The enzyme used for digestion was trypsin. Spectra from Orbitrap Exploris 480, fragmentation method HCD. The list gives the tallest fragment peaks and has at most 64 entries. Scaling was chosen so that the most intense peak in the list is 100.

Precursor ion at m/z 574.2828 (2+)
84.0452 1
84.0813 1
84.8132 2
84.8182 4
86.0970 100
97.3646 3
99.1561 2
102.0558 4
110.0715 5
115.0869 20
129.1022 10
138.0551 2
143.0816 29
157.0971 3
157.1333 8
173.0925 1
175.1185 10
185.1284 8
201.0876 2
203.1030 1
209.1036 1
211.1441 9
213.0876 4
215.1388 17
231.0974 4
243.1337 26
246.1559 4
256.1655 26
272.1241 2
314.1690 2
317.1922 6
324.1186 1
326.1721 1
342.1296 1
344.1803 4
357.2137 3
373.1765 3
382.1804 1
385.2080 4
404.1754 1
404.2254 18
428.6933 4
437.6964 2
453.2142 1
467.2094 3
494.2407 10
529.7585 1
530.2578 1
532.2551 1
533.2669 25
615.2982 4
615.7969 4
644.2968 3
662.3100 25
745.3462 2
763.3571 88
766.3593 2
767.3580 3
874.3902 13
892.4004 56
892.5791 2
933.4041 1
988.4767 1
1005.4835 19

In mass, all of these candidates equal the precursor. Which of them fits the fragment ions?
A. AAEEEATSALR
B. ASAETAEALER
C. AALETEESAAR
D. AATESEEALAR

AALETEESAAR, candidate C.

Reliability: 0.99
Assignments: imm. E-H2O (84.0452), imm. L/I (86.0970), imm. E (102.0558), a(2) (115.0869), b(2) (143.0816), int AL-CO (157.1333), y(1) (175.1185), int AL (185.1284), int ET-CO (203.1030), int ET-H2O (213.0876), int LE-CO (215.1388), int ET (231.0974), int LE (243.1337), y(2) (246.1559), b(3) (256.1655), int ALE (314.1690), y(3) (317.1922), int LET-H2O (326.1721), int LET (344.1803), a(4) (357.2137), y(7)-H2O²⁺ (373.1765), y(7)²⁺ (382.1804), b(4) (385.2080), y(4) (404.2254), y(8)-H2O²⁺ (437.6964), y(9)-H2O²⁺ (494.2407), y(10)-H2O²⁺ (529.7585), y(10)-H2O²⁺ iso1 (530.2578), y(5) (533.2669), b(6) (615.2982), y(6)-H2O (644.2968), y(6) (662.3100), y(7)-H2O (745.3462), y(7) (763.3571), y(8)-H2O (874.3902), y(8) (892.4004), y(9) (1005.4835)